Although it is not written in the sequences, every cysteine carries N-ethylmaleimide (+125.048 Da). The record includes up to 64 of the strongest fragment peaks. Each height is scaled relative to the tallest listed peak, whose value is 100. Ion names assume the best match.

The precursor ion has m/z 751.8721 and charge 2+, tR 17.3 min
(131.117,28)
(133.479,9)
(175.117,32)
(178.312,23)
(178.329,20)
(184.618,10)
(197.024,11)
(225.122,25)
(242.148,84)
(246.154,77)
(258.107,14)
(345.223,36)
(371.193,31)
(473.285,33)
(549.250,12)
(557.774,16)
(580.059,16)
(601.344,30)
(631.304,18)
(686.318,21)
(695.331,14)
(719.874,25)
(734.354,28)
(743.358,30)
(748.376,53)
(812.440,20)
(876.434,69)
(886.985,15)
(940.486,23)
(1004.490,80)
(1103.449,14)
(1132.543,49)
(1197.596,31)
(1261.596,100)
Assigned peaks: 175.117 y1, 246.154 y2, 345.223 y3, 473.285 y4, 601.344 y5, 748.376 y6, 876.434 y7, 1004.490 y8, 1132.543 y9, 1261.596 y10, 631.304 y10^2+, 695.331 y11^2+, 242.148 b2, 371.193 b3, 812.440 y7-CH4SO, 1197.596 y10-CH4SO, 686.318 y11-H2O^2+, 225.122 b2-NH3, 719.874 prec-CH4SO^2+, 743.358 prec-NH3^2+, 258.107 internal QE
Putative peptide: LQEQQQM(ox)QQVAR (confidence 99%)
Modified residues: oxidation on M7
Precursor error: -0.7 ppm
Backbone bonds with an ion: 11 of 11
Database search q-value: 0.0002
From protein: Uncharacterized protein (FGENESH: predicted gene_14.57, A0A0K3CTU0)
Protein's organism: Rhodotorula toruloides
Order not shown by the fragments: none

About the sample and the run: Organisms in this study: Yarrowia lipolytica and Rhodotorula toruloides. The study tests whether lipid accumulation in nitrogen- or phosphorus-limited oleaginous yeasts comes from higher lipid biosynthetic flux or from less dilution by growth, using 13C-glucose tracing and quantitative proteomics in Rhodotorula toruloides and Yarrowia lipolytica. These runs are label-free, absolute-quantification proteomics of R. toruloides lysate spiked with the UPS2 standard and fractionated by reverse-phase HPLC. Experimental condition: strain: IFO0880; material: cells; method: label-free data-dependent acquisition, Orbitrap Fusion Lumos. Enzyme used for proteolysis: trypsin. These are HCD spectra.